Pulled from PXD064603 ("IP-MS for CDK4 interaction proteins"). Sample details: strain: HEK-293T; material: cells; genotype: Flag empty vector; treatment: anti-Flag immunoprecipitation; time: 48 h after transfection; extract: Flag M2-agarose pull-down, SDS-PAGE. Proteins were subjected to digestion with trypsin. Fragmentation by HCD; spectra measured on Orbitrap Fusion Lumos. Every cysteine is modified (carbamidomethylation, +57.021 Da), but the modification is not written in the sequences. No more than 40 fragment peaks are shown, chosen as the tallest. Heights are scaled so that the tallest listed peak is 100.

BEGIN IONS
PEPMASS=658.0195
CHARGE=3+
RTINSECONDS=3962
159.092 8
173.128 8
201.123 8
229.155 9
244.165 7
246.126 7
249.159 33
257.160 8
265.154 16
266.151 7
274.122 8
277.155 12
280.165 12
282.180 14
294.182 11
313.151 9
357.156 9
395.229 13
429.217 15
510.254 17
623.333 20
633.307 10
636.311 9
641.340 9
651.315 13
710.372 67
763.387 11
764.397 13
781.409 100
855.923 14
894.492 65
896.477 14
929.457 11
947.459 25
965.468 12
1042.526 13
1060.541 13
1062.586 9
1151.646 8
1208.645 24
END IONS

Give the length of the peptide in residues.
It has 18 residues.

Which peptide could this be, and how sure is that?
LYSTWIGGSILASLDTFK (confidence 0.99)

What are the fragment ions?
159.092: immonium W
173.128: int SI-CO
201.123: int SI
249.159: a2
277.155: b2
294.182: y2
395.229: y3
510.254: y4
623.333: y5
633.307: b5-H2O
651.315: b5
710.372: y6
763.387: y7-H2O
764.397: b6
781.409: y7
894.492: y8
947.459: b9-H2O
965.468: b9
1060.541: b10-H2O
1151.646: y11
1208.645: y12

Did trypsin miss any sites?
No missed cleavages.